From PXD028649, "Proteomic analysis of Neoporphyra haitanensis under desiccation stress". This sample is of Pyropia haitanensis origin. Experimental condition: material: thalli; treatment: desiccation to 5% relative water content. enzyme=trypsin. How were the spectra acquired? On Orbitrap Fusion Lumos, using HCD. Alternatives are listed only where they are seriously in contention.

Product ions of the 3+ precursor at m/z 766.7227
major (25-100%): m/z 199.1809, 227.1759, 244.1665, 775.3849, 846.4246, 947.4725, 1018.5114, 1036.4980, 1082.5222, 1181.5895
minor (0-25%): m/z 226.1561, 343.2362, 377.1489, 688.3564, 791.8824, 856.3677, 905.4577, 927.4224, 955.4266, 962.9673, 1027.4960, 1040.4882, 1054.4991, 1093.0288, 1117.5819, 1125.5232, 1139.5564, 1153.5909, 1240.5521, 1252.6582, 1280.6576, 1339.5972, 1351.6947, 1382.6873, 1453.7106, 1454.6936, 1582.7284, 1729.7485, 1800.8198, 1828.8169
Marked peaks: nothing assigned
Peptide call: none found
Neutral mass: 2297.146 Da